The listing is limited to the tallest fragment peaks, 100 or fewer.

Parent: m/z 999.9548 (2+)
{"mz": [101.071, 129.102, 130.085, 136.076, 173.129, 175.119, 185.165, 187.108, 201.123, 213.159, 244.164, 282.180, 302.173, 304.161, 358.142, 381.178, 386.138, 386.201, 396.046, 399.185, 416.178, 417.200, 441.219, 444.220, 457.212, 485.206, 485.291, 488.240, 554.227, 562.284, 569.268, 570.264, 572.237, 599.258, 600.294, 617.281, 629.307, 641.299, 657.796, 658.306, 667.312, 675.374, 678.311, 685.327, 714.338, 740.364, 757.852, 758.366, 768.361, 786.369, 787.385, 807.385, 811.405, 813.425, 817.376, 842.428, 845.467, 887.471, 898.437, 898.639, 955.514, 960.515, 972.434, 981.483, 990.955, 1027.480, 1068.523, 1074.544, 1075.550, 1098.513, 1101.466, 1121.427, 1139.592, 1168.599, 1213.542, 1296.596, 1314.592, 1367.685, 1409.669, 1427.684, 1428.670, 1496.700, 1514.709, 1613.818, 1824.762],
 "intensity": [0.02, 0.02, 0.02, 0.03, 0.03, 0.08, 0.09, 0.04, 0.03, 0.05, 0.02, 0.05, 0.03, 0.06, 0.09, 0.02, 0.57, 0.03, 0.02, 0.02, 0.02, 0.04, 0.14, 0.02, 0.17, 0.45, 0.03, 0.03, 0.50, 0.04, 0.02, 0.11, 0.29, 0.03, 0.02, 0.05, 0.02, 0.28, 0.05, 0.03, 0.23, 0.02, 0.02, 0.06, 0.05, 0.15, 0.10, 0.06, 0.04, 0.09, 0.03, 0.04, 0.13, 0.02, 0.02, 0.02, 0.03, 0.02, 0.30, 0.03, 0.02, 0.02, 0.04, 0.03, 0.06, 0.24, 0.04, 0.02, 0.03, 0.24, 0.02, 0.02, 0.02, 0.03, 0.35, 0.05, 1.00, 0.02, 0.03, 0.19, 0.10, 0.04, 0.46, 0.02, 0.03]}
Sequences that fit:
#1 C[Pyro-carbamidomethyl]ELVSITDAESAVAEHER [fair]
Annotation:
ion	m/z
y1	175.119
y2	304.161
y3	441.219
y4	570.264
y5	641.299
y6	740.364
y7	811.405
y8	898.437
y9	1027.480
y10	1098.513
y11	1213.542
y12	1314.592
y12²⁺	657.796
y13	1427.684
y13²⁺	714.338
y14	1514.709
y14²⁺	757.852
y15²⁺	807.385
b3	386.138
b4	485.206
b5	572.237
b6	685.327
b7	786.369
b9	972.434
b10	1101.466
y13-H2O	1409.669
y14-H2O	1496.700
b5-H2O	554.227
b6-H2O	667.312
b7-H2O	768.361
a3	358.142
a4	457.212
precursor-H2O²⁺	990.955
internal-SI-CO	173.129
internal-LV-CO	185.165
internal-VS	187.108
internal-SI	201.123
internal-LV	213.159
internal-SIT	302.173
internal-SITD	417.200

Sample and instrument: Enzyme: trypsin. The mass spectrometer used was Orbitrap Exploris 480, with HCD as the fragmentation method.